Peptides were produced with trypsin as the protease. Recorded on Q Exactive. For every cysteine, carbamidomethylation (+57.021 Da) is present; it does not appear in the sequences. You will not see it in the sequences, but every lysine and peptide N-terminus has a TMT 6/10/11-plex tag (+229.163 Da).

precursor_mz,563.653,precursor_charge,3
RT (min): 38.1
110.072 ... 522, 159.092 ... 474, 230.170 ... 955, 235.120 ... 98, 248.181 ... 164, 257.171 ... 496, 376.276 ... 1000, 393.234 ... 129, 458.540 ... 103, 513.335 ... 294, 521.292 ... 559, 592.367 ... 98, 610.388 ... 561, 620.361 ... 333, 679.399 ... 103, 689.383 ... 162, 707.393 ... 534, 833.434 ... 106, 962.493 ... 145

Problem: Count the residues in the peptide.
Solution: Residue count: 10.

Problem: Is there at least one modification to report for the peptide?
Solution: No modification to report.

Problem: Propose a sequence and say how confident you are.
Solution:
* YQVSWSVPHK, 99%

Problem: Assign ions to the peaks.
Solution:
376.276	y1+
513.335	y2+
257.171	y2++
610.388	y3+
393.234	b1+
521.292	b2+
620.361	b3+
707.393	b4+
689.383	b4-H2O+
962.493	b6-H2O+
592.367	a3+
679.399	a4+
235.120	int. PH
110.072	imm(H)
159.092	imm(W)
230.170	tag ion

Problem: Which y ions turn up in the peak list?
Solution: y1, y2 and y3.

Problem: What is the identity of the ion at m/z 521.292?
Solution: That's b2+ at m/z 521.292, in other words the first 2 residues (YQ), charge 1+.

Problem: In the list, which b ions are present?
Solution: b1, b2, b3 and b4.

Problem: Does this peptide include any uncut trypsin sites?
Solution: It has none.